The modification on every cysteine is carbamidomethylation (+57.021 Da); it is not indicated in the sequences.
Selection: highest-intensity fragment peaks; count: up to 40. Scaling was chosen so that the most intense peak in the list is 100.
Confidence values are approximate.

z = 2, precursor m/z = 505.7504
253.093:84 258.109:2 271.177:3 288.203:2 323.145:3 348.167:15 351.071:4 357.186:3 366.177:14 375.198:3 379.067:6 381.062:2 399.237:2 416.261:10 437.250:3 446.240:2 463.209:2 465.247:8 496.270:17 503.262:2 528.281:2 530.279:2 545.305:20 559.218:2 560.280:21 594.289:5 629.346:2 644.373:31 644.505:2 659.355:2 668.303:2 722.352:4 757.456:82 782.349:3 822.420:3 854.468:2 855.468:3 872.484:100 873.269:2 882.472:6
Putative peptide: HSLDTNNIP
Confidence in the match: 0.40
Runners-up: QHEAEQLR - 0.05
Different peptides fit this precursor.
Precursor neutral mass: 1009.486 Da
Ion assignments (best match): b7 at 782.349; b6 at 668.303

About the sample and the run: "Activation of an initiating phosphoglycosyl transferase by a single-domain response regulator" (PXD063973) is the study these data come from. The sample was sourced from Myxococcus xanthus DK 1622. Recorded for this sample: strain: DK1622 background; material: cells. The proteins underwent trypsin digestion. These are HCD spectra acquired on Orbitrap Exploris 480.